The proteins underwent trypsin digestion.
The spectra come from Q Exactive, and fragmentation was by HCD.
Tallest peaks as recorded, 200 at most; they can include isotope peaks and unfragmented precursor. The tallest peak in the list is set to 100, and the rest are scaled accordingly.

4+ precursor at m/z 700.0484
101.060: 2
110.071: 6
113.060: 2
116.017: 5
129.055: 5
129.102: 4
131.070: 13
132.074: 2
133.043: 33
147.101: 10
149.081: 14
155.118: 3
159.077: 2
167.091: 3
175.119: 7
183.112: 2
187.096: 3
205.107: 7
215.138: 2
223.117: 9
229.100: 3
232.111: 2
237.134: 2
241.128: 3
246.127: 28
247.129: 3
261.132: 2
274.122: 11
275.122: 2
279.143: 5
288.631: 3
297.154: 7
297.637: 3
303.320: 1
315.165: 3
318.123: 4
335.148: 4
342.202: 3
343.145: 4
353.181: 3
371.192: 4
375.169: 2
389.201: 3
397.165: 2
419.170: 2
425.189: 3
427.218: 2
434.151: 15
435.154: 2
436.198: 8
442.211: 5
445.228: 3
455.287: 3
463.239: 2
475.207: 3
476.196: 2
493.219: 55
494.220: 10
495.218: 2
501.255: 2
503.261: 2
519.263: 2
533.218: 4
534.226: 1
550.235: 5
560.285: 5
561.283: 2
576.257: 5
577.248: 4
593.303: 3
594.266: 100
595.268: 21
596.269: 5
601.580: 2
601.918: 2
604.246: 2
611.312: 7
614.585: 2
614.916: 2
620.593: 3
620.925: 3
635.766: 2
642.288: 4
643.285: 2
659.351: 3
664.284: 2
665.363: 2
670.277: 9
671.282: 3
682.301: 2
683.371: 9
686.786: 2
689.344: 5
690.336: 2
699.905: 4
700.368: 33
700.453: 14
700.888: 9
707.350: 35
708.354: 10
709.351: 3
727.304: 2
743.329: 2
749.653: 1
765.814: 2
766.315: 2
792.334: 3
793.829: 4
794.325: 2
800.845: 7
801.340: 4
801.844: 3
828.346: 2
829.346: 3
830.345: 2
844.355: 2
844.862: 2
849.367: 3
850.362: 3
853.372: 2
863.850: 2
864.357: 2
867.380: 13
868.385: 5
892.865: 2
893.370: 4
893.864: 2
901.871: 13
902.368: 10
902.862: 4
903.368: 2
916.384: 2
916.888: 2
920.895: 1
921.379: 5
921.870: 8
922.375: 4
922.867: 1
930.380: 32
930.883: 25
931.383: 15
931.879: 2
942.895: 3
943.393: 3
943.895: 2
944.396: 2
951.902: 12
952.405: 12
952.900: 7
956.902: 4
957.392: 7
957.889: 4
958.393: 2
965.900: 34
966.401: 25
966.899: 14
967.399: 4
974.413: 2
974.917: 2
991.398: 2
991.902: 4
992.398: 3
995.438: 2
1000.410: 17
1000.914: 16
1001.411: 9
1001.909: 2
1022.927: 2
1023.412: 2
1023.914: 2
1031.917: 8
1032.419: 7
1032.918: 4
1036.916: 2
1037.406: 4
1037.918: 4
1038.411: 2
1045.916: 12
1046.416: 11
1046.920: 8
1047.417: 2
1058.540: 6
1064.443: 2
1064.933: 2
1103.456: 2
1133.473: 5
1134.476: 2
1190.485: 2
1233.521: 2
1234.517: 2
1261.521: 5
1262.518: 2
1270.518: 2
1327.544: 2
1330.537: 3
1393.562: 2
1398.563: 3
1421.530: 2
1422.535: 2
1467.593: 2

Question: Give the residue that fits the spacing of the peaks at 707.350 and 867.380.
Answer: The residue mass of cysteine (C) with carbamidomethylation is 160.031, which matches the gap of 160.030.

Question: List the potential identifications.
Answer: C(+57.02)LC(+57.02)VHGTC(+57.02)NNRIDSDGAC(+57.02)LTGTC(+57.02)R
ID confidence: very high, 99%
Lower-ranked matches: -

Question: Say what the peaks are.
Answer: 175.119 = y1, 335.148 = y2, 436.198 = y3, 493.219 = y4, 594.266 = y5, 297.637 = y5²⁺, 707.350 = y6, 867.380 = y7, 995.438 = y9, 1064.443 = y19²⁺, 274.122 = b2, 434.151 = b3, 533.218 = b4, 670.277 = b5, 727.304 = b6, 828.346 = b7, 686.786 = b11²⁺, 743.329 = b12²⁺, 800.845 = b13²⁺, 844.355 = b14²⁺, 901.871 = b15²⁺, 601.580 = b15³⁺, 930.380 = b16²⁺, 620.593 = b16³⁺, 965.900 = b17²⁺, 1045.916 = b18²⁺, 318.123 = y2-NH3, 419.170 = y3-NH3, 475.207 = y4-H2O, 476.196 = y4-NH3, 576.257 = y5-H2O, 288.631 = y5-H2O²⁺, 689.344 = y6-H2O, 849.367 = y7-H2O, 850.362 = y7-NH3, 425.189 = y7-H2O²⁺, 921.379 = y8-NH3, 792.334 = b13-NH3²⁺, 892.865 = b15-H2O²⁺, 921.870 = b16-NH3²⁺, 956.902 = b17-H2O²⁺, 957.392 = b17-NH3²⁺, 1036.916 = b18-H2O²⁺, 1037.406 = b18-NH3²⁺, 133.043 = a1, 246.127 = a2, 642.288 = a5, 159.077 = int(GT), 215.138 = int(LT), 237.134 = int(VH), 375.169 = int(C(+57.02)LT), 397.165 = int(C(+57.02)VH), 110.071 = immonium H, 247.129 = a2 13C, 435.154 = b3 13C, 494.220 = y4 13C, 534.226 = b4 13C, 595.268 = y5 13C, 596.269 = y5 13C2, 601.918 = b15³⁺ 13C, 620.925 = b16³⁺ 13C, 671.282 = b5 13C, 708.354 = y6 13C, 709.351 = y6 13C2, 801.340 = b13²⁺ 13C, 801.844 = b13²⁺ 13C2, 844.862 = b14²⁺ 13C, 868.385 = y7 13C, 902.368 = b15²⁺ 13C, 922.375 = b16-NH3²⁺ 13C, 930.883 = b16²⁺ 13C, 931.383 = b16²⁺ 13C2, 931.879 = b16²⁺ 13C3, 957.889 = b17-NH3²⁺ 13C, 958.393 = b17-NH3²⁺ 13C2, 966.401 = b17²⁺ 13C, 966.899 = b17²⁺ 13C2, 967.399 = b17²⁺ 13C3, 1046.416 = b18²⁺ 13C, 1046.920 = b18²⁺ 13C2, 1047.417 = b18²⁺ 13C3

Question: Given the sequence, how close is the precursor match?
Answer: m/z (calc) = 700.0477; error = +0.9 ppm.

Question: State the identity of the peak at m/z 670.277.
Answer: Peak at m/z 670.277, assigned b5: the first 5 residues (CLCVH), charge 1+.